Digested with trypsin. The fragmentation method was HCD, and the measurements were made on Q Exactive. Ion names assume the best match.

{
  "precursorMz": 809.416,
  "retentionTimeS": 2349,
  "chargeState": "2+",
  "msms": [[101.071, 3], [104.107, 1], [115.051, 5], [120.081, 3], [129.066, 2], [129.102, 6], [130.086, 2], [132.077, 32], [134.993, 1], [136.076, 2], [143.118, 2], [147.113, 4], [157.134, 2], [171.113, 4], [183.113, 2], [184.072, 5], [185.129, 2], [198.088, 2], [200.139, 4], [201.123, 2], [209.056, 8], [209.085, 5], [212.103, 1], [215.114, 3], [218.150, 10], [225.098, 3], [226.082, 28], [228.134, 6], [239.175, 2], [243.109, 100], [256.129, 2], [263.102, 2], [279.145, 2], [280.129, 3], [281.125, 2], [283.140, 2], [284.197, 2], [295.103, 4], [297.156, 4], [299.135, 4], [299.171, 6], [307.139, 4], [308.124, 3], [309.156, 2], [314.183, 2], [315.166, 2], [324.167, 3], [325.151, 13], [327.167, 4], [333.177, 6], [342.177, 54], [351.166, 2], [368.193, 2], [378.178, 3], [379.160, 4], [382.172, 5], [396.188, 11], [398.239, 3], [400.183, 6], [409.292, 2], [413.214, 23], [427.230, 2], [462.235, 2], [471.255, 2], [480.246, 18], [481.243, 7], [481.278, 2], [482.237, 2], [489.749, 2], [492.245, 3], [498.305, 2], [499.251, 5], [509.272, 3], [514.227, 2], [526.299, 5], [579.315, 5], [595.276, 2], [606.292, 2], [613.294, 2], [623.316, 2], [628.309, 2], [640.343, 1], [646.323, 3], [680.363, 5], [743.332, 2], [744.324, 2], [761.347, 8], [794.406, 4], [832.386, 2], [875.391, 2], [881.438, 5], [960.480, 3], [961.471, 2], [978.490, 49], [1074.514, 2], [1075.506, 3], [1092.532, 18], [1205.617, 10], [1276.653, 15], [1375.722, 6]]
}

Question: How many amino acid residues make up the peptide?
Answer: It contains 15 residues.

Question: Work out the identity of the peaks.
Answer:
147.113 y1 +K
218.150 y2 +A
333.177 y3 +D
480.246 y4 +F
579.315 y5 +V
680.363 y6 +T
794.406 y7 +N
881.438 y8 +S
978.490 y9 +P
489.749 y9²⁺
1092.532 y10 +N
1205.617 y11 +L
1276.653 y12 +A
1375.722 y13 +V
243.109 b2 +NQ
342.177 b3 +V
413.214 b4 +A
526.299 b5 +L
640.343 b6 +N
129.102 y1-H2O
130.086 y1-NH3
200.139 y2-H2O
201.123 y2-NH3
315.166 y3-H2O
462.235 y4-H2O
960.480 y9-H2O
961.471 y9-NH3
1074.514 y10-H2O
1075.506 y10-NH3
225.098 b2-H2O
226.082 b2-NH3
324.167 b3-H2O
325.151 b3-NH3
396.188 b4-NH3
509.272 b5-NH3
623.316 b6-NH3
215.114 a2
314.183 a3
498.305 a5
143.118 internal VA-CO
157.134 internal AL-CO
171.113 internal VA
185.129 internal AL
212.103 internal NP
228.134 internal QV
263.102 internal FD
281.125 internal NPS-H2O
284.197 internal VAL
299.135 internal NPS
299.171 internal QVA
398.239 internal VALN
400.183 internal PSNT
499.251 internal PSNTV
646.323 internal PSNTVF
101.071 Imm-Q
120.081 Imm-F

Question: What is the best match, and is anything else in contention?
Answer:
* NQVALNPSNTVFDAK (99%)

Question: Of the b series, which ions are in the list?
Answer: b2, b3, b4, b5 and b6.

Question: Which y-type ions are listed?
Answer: y1, y2, y3, y4, y5, y6, y7, y8, y9, y10, y11, y12 and y13.